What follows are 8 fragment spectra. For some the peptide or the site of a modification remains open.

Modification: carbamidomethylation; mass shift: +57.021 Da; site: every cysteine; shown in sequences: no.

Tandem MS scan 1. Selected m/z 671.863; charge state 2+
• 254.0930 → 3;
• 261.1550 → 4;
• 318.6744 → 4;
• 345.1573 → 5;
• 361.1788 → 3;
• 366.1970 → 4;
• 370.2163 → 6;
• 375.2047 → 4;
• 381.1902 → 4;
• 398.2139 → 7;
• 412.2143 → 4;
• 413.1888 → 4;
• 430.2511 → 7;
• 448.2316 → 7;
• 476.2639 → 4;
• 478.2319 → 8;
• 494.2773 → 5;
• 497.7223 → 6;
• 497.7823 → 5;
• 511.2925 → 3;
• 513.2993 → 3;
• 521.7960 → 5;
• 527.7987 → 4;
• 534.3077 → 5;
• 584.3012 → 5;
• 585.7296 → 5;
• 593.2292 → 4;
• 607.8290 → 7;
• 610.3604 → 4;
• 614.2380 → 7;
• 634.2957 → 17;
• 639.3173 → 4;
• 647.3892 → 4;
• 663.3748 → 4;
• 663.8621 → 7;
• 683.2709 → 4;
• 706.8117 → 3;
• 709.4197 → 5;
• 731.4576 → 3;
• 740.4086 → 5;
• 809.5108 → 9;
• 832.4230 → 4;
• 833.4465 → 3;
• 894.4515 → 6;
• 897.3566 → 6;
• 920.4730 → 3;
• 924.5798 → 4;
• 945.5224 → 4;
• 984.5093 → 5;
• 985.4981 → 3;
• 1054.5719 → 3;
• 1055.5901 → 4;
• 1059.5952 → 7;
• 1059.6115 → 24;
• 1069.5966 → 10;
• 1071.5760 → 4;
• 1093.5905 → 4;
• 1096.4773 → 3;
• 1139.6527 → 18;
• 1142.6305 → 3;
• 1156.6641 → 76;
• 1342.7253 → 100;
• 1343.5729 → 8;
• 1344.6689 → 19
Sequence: ADPHNVVVLHNK
Confidence in the match: 0.99
Alternative assignments: none in contention
Theoretical neutral mass: 1341.7153 Da
Ions assigned:
m/z 261.1550: y2
m/z 381.1902: y3-NH3
m/z 398.2139: y3
m/z 448.2316: internal PHNV
m/z 494.2773: y4-NH3
m/z 511.2925: y4
m/z 521.7960: y9-NH3++
m/z 610.3604: y5
m/z 634.2957: b6
m/z 832.4230: b8
m/z 945.5224: b9
m/z 1059.6115: y9
m/z 1139.6527: y10-NH3
m/z 1156.6641: y10
m/z 1342.7253: precursor

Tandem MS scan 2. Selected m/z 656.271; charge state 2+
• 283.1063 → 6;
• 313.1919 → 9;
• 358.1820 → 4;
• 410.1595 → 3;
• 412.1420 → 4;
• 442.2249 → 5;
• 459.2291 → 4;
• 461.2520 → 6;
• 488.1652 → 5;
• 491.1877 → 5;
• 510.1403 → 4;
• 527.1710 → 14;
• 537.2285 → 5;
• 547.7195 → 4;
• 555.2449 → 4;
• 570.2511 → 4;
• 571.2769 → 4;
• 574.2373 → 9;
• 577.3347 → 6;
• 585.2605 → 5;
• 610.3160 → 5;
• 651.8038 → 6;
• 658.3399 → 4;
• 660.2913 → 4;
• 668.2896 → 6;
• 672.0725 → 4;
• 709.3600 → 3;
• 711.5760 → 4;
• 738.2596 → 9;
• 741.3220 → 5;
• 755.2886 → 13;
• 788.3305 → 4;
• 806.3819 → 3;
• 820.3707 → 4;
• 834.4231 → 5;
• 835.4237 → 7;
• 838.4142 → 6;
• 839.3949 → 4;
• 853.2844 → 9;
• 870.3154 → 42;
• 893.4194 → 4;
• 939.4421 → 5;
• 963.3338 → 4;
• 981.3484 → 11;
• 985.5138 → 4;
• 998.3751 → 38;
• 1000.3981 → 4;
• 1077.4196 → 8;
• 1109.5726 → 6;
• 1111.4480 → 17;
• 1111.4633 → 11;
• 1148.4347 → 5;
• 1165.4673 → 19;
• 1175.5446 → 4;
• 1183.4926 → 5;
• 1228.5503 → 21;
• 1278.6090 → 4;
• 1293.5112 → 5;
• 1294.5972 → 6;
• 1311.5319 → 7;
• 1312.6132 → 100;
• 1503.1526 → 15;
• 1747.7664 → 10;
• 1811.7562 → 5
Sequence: EALQDVEDENQ plus a sodium ion in place of a proton (+21.982 Da), site not determined
Confidence in the match: 0.85
Alternative assignments: none in contention
Ions assigned:
m/z 412.1420: y3
m/z 442.2249: b4
m/z 510.1403: y4-NH3
m/z 527.1710: y4
m/z 738.2596: y6-NH3
m/z 755.2886: y6
m/z 853.2844: y7-NH3
m/z 870.3154: y7
m/z 981.3484: y8-NH3
m/z 998.3751: y8
m/z 1111.4480: y9
m/z 1148.4347: b10-NH3
m/z 1165.4673: b10
m/z 1311.5319: precursor

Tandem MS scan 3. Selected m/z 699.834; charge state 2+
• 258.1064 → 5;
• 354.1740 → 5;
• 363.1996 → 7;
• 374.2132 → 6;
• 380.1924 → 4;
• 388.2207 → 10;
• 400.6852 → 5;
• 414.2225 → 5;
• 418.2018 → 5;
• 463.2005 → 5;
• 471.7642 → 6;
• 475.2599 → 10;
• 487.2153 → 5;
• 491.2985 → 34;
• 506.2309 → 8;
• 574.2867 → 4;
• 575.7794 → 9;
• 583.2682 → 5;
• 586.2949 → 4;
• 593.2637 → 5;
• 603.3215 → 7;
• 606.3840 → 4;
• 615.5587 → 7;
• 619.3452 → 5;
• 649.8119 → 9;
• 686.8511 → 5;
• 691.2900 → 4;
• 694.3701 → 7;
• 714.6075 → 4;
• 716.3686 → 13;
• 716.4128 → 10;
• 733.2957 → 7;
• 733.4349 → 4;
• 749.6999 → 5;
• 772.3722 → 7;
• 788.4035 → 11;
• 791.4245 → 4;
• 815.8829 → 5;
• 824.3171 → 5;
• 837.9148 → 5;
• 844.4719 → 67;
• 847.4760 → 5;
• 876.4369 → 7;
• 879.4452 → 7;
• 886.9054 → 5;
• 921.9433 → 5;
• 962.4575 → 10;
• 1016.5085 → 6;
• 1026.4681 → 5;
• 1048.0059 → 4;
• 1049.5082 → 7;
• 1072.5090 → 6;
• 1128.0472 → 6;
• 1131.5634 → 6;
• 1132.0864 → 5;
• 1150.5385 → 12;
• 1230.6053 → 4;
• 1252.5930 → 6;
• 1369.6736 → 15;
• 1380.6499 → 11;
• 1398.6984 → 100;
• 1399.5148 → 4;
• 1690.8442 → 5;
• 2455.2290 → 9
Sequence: TFTSSSGQQTAQR
Confidence in the match: 0.90
Alternative assignments: none in contention
Theoretical neutral mass: 1397.6535 Da
Ions assigned:
m/z 374.2132: y3
m/z 475.2599: y4
m/z 506.2309: b5-H2O
m/z 575.7794: y11++
m/z 586.2949: y5-NH3
m/z 593.2637: b6-H2O
m/z 603.3215: y5
m/z 788.4035: y7
m/z 962.4575: y9
m/z 1049.5082: y10
m/z 1150.5385: y11

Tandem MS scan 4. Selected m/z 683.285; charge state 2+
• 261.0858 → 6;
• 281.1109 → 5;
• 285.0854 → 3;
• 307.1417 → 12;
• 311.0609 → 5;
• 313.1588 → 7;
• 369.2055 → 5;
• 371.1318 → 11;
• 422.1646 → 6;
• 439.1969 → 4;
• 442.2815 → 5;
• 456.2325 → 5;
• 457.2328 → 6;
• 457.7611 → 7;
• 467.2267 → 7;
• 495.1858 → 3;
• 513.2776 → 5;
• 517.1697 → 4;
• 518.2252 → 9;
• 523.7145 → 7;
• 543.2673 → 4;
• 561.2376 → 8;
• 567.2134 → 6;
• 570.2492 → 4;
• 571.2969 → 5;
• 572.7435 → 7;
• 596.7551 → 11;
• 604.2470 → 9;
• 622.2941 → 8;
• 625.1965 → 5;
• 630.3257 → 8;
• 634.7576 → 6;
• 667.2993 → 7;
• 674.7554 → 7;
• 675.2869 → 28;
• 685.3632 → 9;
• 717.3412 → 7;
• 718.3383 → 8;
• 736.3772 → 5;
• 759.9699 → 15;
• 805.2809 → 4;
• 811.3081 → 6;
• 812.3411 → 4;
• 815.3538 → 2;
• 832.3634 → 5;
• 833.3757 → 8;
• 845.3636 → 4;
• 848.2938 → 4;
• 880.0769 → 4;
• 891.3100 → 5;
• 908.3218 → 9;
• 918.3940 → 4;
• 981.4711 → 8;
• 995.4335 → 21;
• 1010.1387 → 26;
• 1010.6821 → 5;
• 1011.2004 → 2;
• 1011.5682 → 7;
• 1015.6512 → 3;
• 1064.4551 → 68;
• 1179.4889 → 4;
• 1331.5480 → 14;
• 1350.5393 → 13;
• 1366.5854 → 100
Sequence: WDS[-18.0106]YDNFSGHR
Confidence in the match: 0.90
Alternative assignments: none in contention
Theoretical neutral mass: 1364.5534 Da
Ions assigned:
m/z 369.2055: y3
m/z 371.1318: b3
m/z 439.1969: y4-NH3
m/z 456.2325: y4
m/z 717.3412: y6
m/z 815.3538: y7-NH3
m/z 832.3634: y7
m/z 995.4335: y8
m/z 1064.4551: y9
m/z 1179.4889: y10

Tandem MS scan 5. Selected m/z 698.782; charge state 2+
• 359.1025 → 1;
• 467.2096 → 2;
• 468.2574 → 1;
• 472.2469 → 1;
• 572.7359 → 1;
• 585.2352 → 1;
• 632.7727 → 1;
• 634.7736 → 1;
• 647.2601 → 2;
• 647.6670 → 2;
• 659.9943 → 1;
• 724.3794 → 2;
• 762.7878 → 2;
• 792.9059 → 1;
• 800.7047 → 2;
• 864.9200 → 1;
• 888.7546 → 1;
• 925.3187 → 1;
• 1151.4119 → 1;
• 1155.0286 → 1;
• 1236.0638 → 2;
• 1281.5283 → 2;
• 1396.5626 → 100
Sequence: DESANQEEPEAR + a sodium ion in place of a proton (+21.982 Da) (site open)
Confidence in the match: 0.40
Alternative assignments: none in contention
Ions assigned:
m/z 472.2469: y4
m/z 925.3187: b8
m/z 1151.4119: b10
m/z 1281.5283: y11
m/z 1396.5626: precursor

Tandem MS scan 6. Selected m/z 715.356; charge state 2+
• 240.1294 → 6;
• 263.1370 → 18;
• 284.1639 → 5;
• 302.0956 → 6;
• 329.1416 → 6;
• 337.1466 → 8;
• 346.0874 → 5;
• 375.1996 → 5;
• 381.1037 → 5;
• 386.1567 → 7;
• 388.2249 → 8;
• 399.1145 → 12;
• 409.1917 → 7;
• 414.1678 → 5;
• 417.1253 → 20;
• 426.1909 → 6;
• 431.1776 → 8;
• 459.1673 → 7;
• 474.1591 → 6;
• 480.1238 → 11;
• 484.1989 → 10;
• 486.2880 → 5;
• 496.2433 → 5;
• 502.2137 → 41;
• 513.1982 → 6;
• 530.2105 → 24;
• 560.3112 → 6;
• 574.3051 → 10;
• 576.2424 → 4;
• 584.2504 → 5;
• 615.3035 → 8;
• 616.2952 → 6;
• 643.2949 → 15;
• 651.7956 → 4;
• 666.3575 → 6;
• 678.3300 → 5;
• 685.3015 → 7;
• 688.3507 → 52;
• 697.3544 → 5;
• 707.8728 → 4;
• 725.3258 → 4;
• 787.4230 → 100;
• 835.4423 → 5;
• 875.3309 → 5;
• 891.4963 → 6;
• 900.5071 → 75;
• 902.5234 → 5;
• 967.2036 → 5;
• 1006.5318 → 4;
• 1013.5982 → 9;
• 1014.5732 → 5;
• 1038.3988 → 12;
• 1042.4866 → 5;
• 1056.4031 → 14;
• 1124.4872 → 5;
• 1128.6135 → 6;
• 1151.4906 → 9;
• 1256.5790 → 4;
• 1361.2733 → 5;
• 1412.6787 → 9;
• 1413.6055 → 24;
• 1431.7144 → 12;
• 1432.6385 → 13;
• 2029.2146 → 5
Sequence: AN[+0.9840]DDIIVNWVNR
Confidence in the match: 0.95
Alternative assignments: none in contention
Theoretical neutral mass: 1428.6997 Da
Ions assigned:
m/z 302.0956: b3
m/z 346.0874: internal N[+0.9840]DD
m/z 388.2249: y3
m/z 399.1145: b4-H2O
m/z 417.1253: b4
m/z 502.2137: a5
m/z 530.2105: b5
m/z 574.3051: y4
m/z 615.3035: a6
m/z 643.2949: b6
m/z 688.3507: y5
m/z 725.3258: b7-NH3
m/z 787.4230: y6
m/z 900.5071: y7
m/z 1013.5982: y8
m/z 1042.4866: b9
m/z 1128.6135: y9

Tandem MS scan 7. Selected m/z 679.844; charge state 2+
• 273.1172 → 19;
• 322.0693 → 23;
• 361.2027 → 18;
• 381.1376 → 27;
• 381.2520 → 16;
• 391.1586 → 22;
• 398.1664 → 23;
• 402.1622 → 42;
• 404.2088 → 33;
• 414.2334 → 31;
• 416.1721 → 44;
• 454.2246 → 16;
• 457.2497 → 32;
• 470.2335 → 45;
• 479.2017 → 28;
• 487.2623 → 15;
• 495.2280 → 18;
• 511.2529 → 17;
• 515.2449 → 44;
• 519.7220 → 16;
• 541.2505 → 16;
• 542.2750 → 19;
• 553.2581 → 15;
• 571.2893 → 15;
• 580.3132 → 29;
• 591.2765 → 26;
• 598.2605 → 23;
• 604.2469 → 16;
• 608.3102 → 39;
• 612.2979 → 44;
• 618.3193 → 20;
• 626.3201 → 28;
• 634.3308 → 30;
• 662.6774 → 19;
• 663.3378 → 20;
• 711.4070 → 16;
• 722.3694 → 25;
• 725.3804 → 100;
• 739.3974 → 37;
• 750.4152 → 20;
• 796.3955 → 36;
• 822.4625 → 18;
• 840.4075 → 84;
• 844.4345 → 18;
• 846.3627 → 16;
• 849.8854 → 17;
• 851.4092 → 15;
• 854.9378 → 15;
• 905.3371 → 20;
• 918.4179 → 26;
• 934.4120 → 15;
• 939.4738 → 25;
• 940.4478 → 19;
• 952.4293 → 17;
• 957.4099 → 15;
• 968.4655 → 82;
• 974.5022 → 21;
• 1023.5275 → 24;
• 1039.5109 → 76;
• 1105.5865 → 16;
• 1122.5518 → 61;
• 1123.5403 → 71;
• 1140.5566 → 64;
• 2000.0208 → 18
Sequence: LGTDQPLDQATIS
Confidence in the match: 0.99
Alternative assignments: none in contention
Theoretical neutral mass: 1357.6725 Da
Ions assigned:
m/z 402.1622: internal GTDQ
m/z 414.2334: internal QATI
m/z 515.2449: b5
m/z 612.2979: b6
m/z 725.3804: b7
m/z 840.4075: b8
m/z 844.4345: y8
m/z 968.4655: b9
m/z 1039.5109: b10
m/z 1140.5566: b11

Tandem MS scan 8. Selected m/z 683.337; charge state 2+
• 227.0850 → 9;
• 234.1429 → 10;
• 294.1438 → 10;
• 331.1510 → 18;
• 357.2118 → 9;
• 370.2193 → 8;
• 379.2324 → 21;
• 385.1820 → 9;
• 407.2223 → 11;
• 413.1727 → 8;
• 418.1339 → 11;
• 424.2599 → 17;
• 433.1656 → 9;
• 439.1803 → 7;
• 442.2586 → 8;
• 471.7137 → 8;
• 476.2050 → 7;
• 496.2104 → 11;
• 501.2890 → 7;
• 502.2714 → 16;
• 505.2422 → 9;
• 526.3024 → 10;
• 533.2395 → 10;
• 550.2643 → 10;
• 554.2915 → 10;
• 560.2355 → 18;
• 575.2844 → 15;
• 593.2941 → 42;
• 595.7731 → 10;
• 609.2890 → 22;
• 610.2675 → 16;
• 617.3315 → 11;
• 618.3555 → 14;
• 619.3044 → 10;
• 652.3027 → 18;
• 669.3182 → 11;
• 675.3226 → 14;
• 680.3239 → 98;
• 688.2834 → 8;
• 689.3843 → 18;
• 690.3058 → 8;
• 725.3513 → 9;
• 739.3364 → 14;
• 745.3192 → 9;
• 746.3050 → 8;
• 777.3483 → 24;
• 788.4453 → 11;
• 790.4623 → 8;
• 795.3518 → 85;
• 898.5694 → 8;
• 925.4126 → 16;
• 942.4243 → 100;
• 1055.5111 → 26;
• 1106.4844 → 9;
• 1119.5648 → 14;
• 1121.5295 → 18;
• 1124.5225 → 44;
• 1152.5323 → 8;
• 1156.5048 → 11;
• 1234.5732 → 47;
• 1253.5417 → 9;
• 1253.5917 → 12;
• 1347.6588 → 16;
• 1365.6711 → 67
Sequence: LQS[-18.0106]LFDSPDFSK
Confidence in the match: 0.90
Alternative assignments: none in contention
Theoretical neutral mass: 1364.6612 Da
Ions assigned:
m/z 234.1429: y2
m/z 294.1438: b3-NH3
m/z 407.2223: b4-NH3
m/z 424.2599: b4
m/z 471.7137: y8++
m/z 554.2915: b5-NH3
m/z 575.2844: y5-H2O
m/z 593.2941: y5
m/z 669.3182: b6-NH3
m/z 680.3239: y6
m/z 777.3483: y7-H2O
m/z 795.3518: y7
m/z 942.4243: y8
m/z 1055.5111: y9
m/z 1124.5225: y10
m/z 1234.5732: y11-H2O
m/z 1365.6711: precursor

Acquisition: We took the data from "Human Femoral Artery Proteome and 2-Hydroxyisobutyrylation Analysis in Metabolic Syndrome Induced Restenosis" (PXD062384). Sample: Homo sapiens. The study examines how metabolic syndrome relates to restenosis after stenting in peripheral arterial disease, profiling the proteome and lysine 2-hydroxyisobutyrylation (Khib) in human femoral artery tissue. Whole-proteome and Khib-modified peptide analyses were performed on restenotic vessels from patients with and without metabolic syndrome. Proteolytic enzyme: trypsin. Measurements were performed with timsTOF Pro as the instrument. The software merged each recognised isotope cluster into one peak at charge 1.